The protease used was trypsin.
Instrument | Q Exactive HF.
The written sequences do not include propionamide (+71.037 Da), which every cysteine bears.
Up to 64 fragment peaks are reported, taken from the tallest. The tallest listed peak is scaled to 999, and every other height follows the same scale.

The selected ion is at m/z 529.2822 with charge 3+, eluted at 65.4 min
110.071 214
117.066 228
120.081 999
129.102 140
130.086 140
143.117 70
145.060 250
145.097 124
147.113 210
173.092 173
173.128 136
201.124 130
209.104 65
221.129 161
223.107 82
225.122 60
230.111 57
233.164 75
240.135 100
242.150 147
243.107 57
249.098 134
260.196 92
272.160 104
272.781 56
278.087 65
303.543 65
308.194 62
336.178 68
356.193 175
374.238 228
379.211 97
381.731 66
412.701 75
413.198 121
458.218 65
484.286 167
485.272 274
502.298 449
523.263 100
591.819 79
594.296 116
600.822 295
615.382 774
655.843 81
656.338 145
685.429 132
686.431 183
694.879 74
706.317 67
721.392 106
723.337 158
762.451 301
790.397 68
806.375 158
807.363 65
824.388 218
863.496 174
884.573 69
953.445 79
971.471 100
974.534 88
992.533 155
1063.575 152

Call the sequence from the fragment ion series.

The precursor's neutral mass is 1584.825 Da, given m/z 529.2822 and charge 3+.

We read the y series from the C-terminus, starting from water plus a proton (19.018):
y1 147.113: +128.095 = K
y2 260.196: +113.083 = L/I
y3 374.238: +114.042 = N
y4 502.298: +128.060 = Q
y5 615.382: +113.084 = L/I
y6 762.451: +147.069 = F
y7 863.496: +101.045 = T
y8 992.533: +129.037 = E
y9 1063.575: +71.042 = A
Spacing between the final y ion and MH+: 522.26 = a gap, not read here

In the b series, reading runs from the N-terminus and begins at a proton (1.007):
b2 145.060: +144.053 = perhaps G + S (order unknown)
b ion 523.263: +378.203 = a gap, not read here
b ion 594.296: +71.033 = A
b ion 723.337: +129.041 = E
b ion 824.388: +101.051 = T

Putting the steps together: (144.053 Da)(378.203 Da)AETFLQNLK. This is not a full sequence. I and L are not distinguished.

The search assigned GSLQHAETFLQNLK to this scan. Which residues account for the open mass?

144.053 Da is GS, whose residues add up to 144.053.
378.203 Da is LQH, whose residues add up to 378.202.
Peptide mass: 1584.826 Da (calculated).

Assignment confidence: confident
Labelled peaks: 110.07: immonium H, 117.07: a(2)+, 120.08: immonium F, 129.10: y(1)-H2O+, 130.09: y(1)-NH3+, 145.06: b(2)+, 147.11: y(1)+, 173.13: int. SL-CO, 201.12: int. SL, 209.10: int. HA, 240.14: b(3)-H2O+, 242.15: int. LQ, 243.11: int. QN, 260.20: y(2)+, 308.19: y(5)++, 356.19: int. LQN, 374.24: y(3)+, 379.21: int. LQH, 381.73: y(6)++, 412.70: b(8)++, 484.29: y(4)-H2O+, 485.27: y(4)-NH3+, 502.30: y(4)+, 523.26: b(5)+, 591.82: y(10)-H2O++, 594.30: b(6)+, 600.82: y(10)++, 615.38: y(5)+, 655.84: y(11)-H2O++, 656.34: y(11)-NH3++, 706.32: b(7)-NH3+, 721.39: y(12)++, 723.34: b(7)+, 762.45: y(6)+, 806.38: b(8)-H2O+, 807.36: b(8)-NH3+, 824.39: b(8)+, 863.50: y(7)+, 953.45: b(9)-H2O+, 974.53: y(8)-H2O+, 992.53: y(8)+, 1063.58: y(9)+